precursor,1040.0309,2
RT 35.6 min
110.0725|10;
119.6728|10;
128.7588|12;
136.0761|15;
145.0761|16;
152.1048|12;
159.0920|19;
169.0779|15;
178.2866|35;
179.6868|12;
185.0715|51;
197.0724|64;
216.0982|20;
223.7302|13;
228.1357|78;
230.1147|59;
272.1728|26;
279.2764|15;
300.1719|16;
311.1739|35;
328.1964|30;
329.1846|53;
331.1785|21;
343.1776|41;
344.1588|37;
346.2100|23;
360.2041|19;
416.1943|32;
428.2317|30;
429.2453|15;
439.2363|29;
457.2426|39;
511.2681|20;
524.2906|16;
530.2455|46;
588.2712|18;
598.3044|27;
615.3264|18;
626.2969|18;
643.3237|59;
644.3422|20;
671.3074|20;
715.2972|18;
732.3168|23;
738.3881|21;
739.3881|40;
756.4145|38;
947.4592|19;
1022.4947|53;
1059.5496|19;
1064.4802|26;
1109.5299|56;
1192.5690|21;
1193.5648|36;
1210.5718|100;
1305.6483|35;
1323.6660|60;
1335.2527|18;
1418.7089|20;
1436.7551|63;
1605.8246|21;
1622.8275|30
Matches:
  [-17.0265]-QSLAQAAAQEAGTLLDAGQPR	likely, 80%
Neutral mass: 2078.047 Da
Assigned peaks: 230.11 = int AGT; 272.17 = y2; 457.24 = y4; 511.27 = y5-NH3; 626.30 = y6-NH3; 643.32 = y6; 738.39 = y7-H2O; 739.39 = y7-NH3; 756.41 = y7; 1109.53 = b12; 1192.57 = b13-H2O; 1193.56 = b13-NH3; 1210.57 = b13; 1305.65 = b14-H2O; 1323.67 = b14; 1418.71 = b15-H2O; 1436.76 = b15; 1622.83 = b17

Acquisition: Digestion was done with trypsin. Acquired on Orbitrap Fusion Lumos with HCD.